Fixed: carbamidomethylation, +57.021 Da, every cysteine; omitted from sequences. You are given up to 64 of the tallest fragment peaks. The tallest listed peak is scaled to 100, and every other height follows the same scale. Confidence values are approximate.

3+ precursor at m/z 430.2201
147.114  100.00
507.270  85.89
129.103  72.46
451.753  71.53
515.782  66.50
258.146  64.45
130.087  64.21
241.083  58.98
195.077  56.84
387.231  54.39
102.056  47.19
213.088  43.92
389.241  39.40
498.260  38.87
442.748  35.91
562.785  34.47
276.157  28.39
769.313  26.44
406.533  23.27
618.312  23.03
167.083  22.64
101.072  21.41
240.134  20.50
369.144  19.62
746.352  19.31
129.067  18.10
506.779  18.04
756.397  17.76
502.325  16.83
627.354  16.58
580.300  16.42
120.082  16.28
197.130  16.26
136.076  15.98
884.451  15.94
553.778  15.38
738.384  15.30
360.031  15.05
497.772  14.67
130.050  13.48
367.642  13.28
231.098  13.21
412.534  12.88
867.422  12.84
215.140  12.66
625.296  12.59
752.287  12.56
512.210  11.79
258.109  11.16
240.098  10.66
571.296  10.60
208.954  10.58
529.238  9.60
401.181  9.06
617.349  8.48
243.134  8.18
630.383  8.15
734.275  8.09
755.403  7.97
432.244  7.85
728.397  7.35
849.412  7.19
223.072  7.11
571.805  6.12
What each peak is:
- y1, 147.114
- y2, 276.157
- y3, 389.241
- y4, 502.325
- y5, 617.349
- y6 2+, 387.231
- y7 2+, 451.753
- y8 2+, 515.782
- y9 2+, 580.300
- y1-H2O, 129.103
- y1-NH3, 130.087
- y2-H2O, 258.146
- y7-H2O 2+, 442.748
- y8-H2O 2+, 506.779
- y8-NH3 2+, 507.270
- y9-H2O 2+, 571.296
- b2-H2O, 241.083
- b3-H2O, 369.144
- b6-H2O, 769.313
- a1, 102.056
- a2, 231.098
- internal-LE-CO, 215.140
- internal-EQ-H2O, 240.098
- internal-LE, 243.134
- internal-EQ, 258.109
- internal-ERD, 401.181
- internal-QERD, 529.238
- Imm-Q, 101.072
Call: EEQERDLLEK
How sure: 99%
Elemental formula: C53H89N15O22 | Theoretical neutral mass: 1287.6307 Da | Precursor error: +6.1 ppm | Cleavages seen: 9 of 9 | Protein's organism: Homo sapiens | Precursor neutral mass: 1287.638 Da

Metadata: The sample was prepared from Homo sapiens. Sample details: material: colorectal tissue, microdissected cells (FFPE); clinical group: adenoma. Digestion enzyme: trypsin. The peptide ions were fragmented by HCD.